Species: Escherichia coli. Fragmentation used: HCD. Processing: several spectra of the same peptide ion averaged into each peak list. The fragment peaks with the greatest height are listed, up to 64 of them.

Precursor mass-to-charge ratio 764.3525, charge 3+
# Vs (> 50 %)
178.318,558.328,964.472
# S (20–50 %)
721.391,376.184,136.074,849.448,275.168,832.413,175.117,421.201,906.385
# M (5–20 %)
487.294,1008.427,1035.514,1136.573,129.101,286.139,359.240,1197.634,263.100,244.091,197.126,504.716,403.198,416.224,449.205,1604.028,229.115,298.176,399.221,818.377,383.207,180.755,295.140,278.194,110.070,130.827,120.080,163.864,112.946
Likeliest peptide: YN[+0.9840]GILNQM[+15.9949]GM[+15.9949]TADQYAQALR
Estimated confidence: 98%
Close rivals: nothing close
Chemical formula: C96H151N27O34S2
Calculated mass: 2290.0358 Da
Backbone bonds with an ion: 10 of 19
Protein: Periplasmic chaperone PpiD (ppiD, P0ADY1)
Residues: 138-157
Species: Escherichia coli
Order not fixed by the main ion series: Y1-I4, L5-G9, M10-T11, A18-L19
Peak labels:
* 136.074 = immonium Y
* 175.117 = y1
* 244.091 = int. DQ
* 286.139 = int. N[+0.9840]GI
* 359.240 = y3
* 399.221 = int. N[+0.9840]GIL
* 421.201 = a4
* 449.205 = b4
* 487.294 = y4
* 558.328 = y5
* 721.391 = y6
* 832.413 = y7-NH3
* 849.448 = y7
* 964.472 = y8
* 1008.427 = b9
* 1035.514 = y9